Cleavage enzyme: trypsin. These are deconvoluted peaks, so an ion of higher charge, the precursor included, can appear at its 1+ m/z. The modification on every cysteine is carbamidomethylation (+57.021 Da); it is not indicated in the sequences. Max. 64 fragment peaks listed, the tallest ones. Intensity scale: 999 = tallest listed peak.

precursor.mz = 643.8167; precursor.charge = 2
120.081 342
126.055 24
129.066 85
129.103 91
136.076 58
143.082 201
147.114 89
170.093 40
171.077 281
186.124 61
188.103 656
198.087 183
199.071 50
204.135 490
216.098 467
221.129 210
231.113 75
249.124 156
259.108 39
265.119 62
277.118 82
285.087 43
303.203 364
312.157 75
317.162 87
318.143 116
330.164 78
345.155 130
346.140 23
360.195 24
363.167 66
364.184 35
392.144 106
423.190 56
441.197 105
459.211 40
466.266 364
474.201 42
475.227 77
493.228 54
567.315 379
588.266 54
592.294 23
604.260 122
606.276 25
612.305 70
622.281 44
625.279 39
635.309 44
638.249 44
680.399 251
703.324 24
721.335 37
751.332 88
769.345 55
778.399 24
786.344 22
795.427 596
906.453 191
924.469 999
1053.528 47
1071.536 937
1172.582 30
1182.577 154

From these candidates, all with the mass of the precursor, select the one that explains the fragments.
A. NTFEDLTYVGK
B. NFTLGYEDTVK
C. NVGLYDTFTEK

A fits best.

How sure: almost certain, 99%
Fragment annotation: imm. F at 120.081 | y(1)-18 at 129.103 | imm. Y at 136.076 | y(1) at 147.114 | y(2)-18 at 186.124 | a(2) at 188.103 | b(2)-18 at 198.087 | b(2)-17 at 199.071 | y(2) at 204.135 | b(2) at 216.098 | int. TF-28 at 221.129 | int. TF-18 at 231.113 | int. TF at 249.124 | int. FE-18 at 259.108 | int. TY at 265.119 | int. FE at 277.118 | y(3) at 303.203 | int. DLT-18 at 312.157 | int. DLT at 330.164 | b(3)-18 at 345.155 | b(3)-17 at 346.140 | b(3) at 363.167 | int. FED at 392.144 | int. EDLT at 459.211 | y(4) at 466.266 | b(4)-18 at 474.201 | int. DLTY at 493.228 | y(5) at 567.315 | precursor-17^2 at 635.309 | y(6) at 680.399 | y(7)-17 at 778.399 | y(7) at 795.427 | y(8)-18 at 906.453 | y(8) at 924.469 | y(9)-18 at 1053.528 | y(9) at 1071.536 | y(10) at 1172.582